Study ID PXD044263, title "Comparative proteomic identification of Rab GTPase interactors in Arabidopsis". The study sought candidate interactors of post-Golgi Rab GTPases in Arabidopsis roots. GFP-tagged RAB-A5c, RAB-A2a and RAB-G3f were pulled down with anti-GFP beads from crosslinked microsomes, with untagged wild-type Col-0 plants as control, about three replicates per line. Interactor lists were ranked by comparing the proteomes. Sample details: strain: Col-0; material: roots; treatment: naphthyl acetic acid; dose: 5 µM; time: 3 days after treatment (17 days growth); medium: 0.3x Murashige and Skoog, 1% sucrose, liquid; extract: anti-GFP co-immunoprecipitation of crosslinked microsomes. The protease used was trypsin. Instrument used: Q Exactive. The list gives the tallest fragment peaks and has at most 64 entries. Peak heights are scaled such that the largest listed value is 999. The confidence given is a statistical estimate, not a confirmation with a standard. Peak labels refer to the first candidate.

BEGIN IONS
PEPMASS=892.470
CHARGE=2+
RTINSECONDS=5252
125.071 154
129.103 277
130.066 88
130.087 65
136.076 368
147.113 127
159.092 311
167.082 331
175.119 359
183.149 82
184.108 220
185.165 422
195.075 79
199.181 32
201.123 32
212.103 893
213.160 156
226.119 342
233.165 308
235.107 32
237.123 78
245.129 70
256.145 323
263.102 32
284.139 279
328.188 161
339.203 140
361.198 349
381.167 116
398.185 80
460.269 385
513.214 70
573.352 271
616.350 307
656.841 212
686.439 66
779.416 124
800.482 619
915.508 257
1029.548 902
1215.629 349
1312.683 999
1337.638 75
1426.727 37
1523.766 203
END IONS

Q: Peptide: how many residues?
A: It contains 14 residues.

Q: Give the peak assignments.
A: 175.119 -> y1, 361.198 -> y2, 460.269 -> y3, 573.352 -> y4, 686.439 -> y5, 800.482 -> y6, 915.508 -> y7, 1029.548 -> y8, 1215.629 -> y9, 1312.683 -> y10, 656.841 -> y10++, 1426.727 -> y11, 1523.766 -> y12, 233.165 -> a2, 184.108 -> internal PN-CO, 212.103 -> internal PN, 256.145 -> internal PW-CO, 284.139 -> internal PW, 398.185 -> internal NPW, 513.214 -> internal PWND, 159.092 -> imm(W)

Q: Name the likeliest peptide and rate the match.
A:
1. FLPNPWNDNLIVWR | 0.99
Probably mixed in: VLDFMLGWHLEPTTSGDYPQIMK (3+, m/z 893.44): 147.113 -> y1, 213.160 -> b2, 328.188 -> b3, 616.350 -> y5, 779.416 -> y6, 1337.638 -> y12